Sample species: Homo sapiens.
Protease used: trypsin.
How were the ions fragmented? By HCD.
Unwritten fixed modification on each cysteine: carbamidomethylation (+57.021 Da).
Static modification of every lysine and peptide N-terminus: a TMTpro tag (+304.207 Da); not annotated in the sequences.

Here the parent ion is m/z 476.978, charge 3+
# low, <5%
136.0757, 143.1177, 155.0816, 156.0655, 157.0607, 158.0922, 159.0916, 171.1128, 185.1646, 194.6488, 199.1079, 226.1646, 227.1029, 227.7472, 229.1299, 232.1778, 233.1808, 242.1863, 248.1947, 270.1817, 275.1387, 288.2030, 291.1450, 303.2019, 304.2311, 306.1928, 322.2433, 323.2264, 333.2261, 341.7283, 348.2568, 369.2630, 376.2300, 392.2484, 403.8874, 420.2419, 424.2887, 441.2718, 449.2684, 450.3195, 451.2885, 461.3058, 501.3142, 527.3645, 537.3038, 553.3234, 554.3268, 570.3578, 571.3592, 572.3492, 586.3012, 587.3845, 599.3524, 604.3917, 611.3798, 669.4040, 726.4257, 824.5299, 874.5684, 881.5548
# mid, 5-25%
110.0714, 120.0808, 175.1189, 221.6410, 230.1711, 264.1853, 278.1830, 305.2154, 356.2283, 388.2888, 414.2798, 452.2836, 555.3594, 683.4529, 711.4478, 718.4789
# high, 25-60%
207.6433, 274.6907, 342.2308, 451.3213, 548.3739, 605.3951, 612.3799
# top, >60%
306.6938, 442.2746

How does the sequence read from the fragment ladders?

The precursor m/z of 476.978 at charge 3+ translates to a neutral mass of 1427.912 Da.

y ladder, starting at 19.018 for water plus a proton, read from the C-terminus:
y1 451.3213: +432.3035 = K(+304.21)
y2 548.3739: +97.0526 = P
y3 605.3951: +57.0212 = G
y4 718.4789: +113.0838 = L/I
y? 874.5684: +156.0895 = maybe R, or G + V; order not shown
From the end of the y ladder to the whole peptide (MH+): 554.35 = maybe H + L/I, after taking off the terminal +304.21; order not shown

Series: b; read from: N-terminus; start: a proton (1.007):
b1 442.2746: +441.2673 = H with the terminal +304.21
b2 555.3594: +113.0848 = L/I
b3 612.3799: +57.0205 = G
b4 711.4478: +99.0679 = V
b5 824.5299: +113.0821 = L/I
b6 881.5548: +57.0249 = G
Spacing between the final b ion and MH+ minus water: 529.35 = maybe K(+304.21) + P; order not shown

Match = HLGVLGPK, mass (calc.) = 1427.911 Da. The mass differences alone cannot distinguish L from I.

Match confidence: 0.99
Peaks accounted for:
306.6938	b3++
442.2746	b1
451.3213	y1
605.3951	y3
612.3799	b3
548.3739	y2
274.6907	y2++
221.6410	b1++
278.1830	b2++
711.4478	b4
305.2154	whole tag
414.2798	a1
356.2283	b4++
555.3594	b2
683.4529	a4
718.4789	y4
110.0714	immonium H
155.0816	internal-GP
171.1128	internal-LG
303.2019	y3++
527.3645	a2
824.5299	b5
587.3845	y3-H2O
143.1177	internal-LG-CO
881.5548	b6
226.1646	y1++
874.5684	y6
270.1817	internal-LGV